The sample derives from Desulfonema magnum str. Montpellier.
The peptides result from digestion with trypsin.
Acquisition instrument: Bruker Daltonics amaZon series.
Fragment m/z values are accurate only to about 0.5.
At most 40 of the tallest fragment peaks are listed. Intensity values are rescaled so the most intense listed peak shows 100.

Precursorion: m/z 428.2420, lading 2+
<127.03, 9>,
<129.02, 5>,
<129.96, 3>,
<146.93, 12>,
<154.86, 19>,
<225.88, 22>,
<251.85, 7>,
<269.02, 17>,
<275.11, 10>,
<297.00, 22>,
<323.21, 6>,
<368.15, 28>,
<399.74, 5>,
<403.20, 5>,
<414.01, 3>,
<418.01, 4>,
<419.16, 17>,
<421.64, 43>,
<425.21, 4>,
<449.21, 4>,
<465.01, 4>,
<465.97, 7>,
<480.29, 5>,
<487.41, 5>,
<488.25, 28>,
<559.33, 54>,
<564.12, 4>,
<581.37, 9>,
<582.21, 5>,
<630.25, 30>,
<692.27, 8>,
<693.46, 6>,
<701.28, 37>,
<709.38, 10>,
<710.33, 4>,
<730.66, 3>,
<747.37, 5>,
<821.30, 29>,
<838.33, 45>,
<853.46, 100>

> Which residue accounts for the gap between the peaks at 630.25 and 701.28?
A residue mass of 71.04, that of alanine (A), matches the observed gap of 71.03.

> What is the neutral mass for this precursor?
854.469 Da, which is the difference m/z − 1.00728 multiplied by 2.

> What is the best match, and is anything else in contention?
GPAAANVQK [0.99]

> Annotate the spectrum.
559.33	y5
701.28	y7
630.25	y6
488.25	y4
368.15	b5
297.00	b4
225.88	b3
154.86	b2
269.02	a4
419.16	precursor-H2O²⁺
146.93	y1
275.11	y2
709.38	b8
127.03	a2
581.37	b7
692.27	b8-NH3
129.02	y1-H2O
399.74	y8²⁺
465.01	b6-NH3
710.33	b8 isotope
564.12	b7-NH3

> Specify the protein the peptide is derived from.
Major cold shock protein (cspA2, A0A975BH51), residues 57 to 65.

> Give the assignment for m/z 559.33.
The ion y5 gives the peak at m/z 559.33; it corresponds to the last 5 residues (ANVQK), charge 1+.

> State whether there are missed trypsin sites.
Missed sites: 0.

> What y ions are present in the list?
y1, y2, y4, y5, y6, y7 and y8.